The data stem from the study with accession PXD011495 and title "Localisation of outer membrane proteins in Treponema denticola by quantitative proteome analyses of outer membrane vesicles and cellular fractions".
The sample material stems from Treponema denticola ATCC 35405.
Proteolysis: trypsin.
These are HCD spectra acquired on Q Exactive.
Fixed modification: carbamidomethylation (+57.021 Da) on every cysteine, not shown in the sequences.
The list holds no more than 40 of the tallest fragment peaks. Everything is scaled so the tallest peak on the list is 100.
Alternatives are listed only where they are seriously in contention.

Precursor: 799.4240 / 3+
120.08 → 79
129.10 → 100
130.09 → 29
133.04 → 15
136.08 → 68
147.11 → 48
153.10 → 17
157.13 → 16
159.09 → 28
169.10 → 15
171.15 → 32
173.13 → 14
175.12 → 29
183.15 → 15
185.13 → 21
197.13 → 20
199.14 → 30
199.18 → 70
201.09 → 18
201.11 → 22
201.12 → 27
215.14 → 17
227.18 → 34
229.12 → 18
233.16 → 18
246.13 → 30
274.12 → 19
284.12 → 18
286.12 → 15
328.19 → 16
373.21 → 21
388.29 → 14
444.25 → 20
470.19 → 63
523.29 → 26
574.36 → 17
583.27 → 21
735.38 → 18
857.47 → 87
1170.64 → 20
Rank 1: IIANSAEDDLAIAEIPADADIKK (90%)
Modifications: none
Molecular formula: C104H174N26O38
Calculated monoisotopic mass: 2395.2482 Da
Error: +0.8 ppm
Share of listed intensity explained: 43%
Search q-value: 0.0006
Source protein: Conserved domain protein (TDE_0752, Q73PP5)
Residues whose order the peaks leave open: A3-I12, A13-I15, P16-D18, A19-D20, I21-K22
Fragment matches: 129.10 -> y1-H2O+ | 130.09 -> y1-NH3+ | 147.11 -> y1+ | 199.18 -> a2+ | 227.18 -> b2+ | 284.12 -> internal PAD | 388.29 -> y3+ | 470.19 -> internal PADAD | 574.36 -> y5+ | 583.27 -> internal PADADI | 857.47 -> y8+ | 1170.64 -> y11+